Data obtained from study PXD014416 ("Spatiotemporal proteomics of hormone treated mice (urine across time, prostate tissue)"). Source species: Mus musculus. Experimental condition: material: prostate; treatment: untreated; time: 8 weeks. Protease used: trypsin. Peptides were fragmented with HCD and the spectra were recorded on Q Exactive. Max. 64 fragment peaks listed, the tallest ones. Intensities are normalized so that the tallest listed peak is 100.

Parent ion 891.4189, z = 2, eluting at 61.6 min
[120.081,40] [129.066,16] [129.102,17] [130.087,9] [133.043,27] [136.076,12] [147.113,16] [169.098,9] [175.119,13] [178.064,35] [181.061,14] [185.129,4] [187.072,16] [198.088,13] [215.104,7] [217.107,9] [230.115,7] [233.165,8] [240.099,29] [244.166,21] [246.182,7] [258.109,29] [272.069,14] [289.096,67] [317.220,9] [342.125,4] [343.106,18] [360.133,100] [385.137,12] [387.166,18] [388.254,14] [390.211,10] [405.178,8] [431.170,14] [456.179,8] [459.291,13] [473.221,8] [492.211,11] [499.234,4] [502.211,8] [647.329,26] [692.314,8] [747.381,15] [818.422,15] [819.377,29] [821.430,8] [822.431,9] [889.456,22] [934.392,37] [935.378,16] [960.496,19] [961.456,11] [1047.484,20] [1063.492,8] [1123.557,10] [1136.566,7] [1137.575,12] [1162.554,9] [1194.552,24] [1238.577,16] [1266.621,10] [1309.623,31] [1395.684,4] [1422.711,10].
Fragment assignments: AG internal = 129.066 | y1-H2O = 129.102 | y1-NH3 = 130.087 | a1 = 133.043 | imm. Y = 136.076 | y1 = 147.113 | AL internal = 185.129 | AD internal = 187.072 | b2-NH3 = 272.069 | b2 = 289.096 | y3 = 317.220 | b3-H2O = 342.125 | b3-NH3 = 343.106 | b3 = 360.133 | y4 = 388.254 | AAC[Carbamidomethyl]Q internal = 431.170 | y5 = 459.291 | b4 = 473.221 | y7 = 747.381 | y8 = 818.422 | y9 = 889.456 | y10 = 960.496 | y11 = 1123.557 | y12 = 1238.577 | y13 = 1309.623 | y14 = 1422.711
Sequences that fit:
* C[Carbamidomethyl]QALADYAAAC[Carbamidomethyl]QAAGIK - high
Modifications: carbamidomethylation on C1 and carbamidomethylation on C11
Precursor mass error: -0.2 ppm
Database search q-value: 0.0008
Taxon: Mus musculus
Peptide ends: one end was not made by the enzyme
Order not fixed by the main ion series: C1-Q2, C11-Q12, G15-I16